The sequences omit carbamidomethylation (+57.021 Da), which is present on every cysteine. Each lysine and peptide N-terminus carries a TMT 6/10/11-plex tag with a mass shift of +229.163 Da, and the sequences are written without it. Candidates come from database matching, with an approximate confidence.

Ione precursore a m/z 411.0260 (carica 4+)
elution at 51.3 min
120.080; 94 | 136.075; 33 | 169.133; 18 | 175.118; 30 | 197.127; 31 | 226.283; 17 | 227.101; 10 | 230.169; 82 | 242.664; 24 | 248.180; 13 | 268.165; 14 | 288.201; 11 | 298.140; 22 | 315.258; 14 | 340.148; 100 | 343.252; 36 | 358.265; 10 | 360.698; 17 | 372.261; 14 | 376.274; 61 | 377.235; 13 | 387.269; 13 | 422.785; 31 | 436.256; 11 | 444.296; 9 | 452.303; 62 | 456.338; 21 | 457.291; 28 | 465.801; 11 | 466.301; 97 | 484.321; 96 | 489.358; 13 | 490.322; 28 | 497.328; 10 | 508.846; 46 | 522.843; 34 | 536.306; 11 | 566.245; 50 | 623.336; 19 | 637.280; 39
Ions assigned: y1 +R 175.118 | y2 +L 288.201 | y3 +V 387.269 | y4 +P 484.321 | y4 2+ 242.664 | b3 2+ +KGV 372.261 | b4 2+ +T 422.785 | b5 2+ +S 466.301 | b6 2+ +I 522.843 | b5-H2O 2+ 457.291 | tag ion 230.169
ID: KGVTSILPVLR 99%
Molecular formula: C70[13C]8H139N17[15N]2O18; Theoretical neutral mass: 1640.0755 Da; Precursor error: -0.3 ppm; Matched intensity: 36%; Cleavages seen: 8 of 10; Protein match: Stalled ribosome sensor GCN1 (GCN1, Q92616); Location: 2259-2269; Organism: Homo sapiens

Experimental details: Sample from Homo sapiens. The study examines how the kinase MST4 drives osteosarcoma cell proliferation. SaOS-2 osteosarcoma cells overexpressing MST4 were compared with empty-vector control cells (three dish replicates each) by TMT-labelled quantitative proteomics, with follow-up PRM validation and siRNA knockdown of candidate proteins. Proteolysis: trypsin. Recorded with HCD fragmentation (instrument: Orbitrap Fusion).